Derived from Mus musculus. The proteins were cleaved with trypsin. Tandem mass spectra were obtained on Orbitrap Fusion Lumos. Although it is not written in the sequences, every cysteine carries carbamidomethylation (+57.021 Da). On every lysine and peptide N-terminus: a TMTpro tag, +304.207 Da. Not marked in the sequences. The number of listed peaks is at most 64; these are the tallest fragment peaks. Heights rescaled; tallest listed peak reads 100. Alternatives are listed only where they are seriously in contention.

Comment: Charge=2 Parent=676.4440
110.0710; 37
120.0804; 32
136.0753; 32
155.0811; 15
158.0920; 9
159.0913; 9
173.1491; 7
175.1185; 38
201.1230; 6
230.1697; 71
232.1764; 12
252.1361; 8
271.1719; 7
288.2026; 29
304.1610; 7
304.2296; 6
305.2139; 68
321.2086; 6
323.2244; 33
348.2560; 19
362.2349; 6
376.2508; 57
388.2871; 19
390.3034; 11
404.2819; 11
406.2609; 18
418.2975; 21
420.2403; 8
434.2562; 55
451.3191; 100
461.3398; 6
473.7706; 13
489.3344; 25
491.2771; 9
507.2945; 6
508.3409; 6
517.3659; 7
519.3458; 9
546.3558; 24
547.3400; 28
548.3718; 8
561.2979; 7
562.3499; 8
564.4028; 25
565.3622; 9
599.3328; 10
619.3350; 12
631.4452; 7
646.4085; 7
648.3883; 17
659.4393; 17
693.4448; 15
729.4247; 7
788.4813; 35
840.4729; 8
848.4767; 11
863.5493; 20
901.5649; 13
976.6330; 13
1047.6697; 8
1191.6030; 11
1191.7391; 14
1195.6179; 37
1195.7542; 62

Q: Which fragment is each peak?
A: 451.3191 -> y1 +K | 564.4028 -> y2 +I | 693.4448 -> y3 +E | 863.5493 -> y5 +GL | 976.6330 -> y6 +I | 376.2508 -> b1 +A | 489.3344 -> b2 +I | 546.3558 -> b3 +G | 659.4393 -> b4 +L | 788.4813 -> b5 +E | 901.5649 -> b6 +I | 348.2560 -> a1 | 461.3398 -> a2 | 631.4452 -> a4 | 305.2139 -> whole tag

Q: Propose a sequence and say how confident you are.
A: AIGLEIK
Match confidence: near certain, 98%

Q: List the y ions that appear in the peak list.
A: y1, y2, y3, y5 and y6.

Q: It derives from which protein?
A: DNA (cytosine-5)-methyltransferase 1 (Dnmt1, P13864), residues 1589 to 1595.

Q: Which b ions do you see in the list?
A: b1, b2, b3, b4, b5 and b6.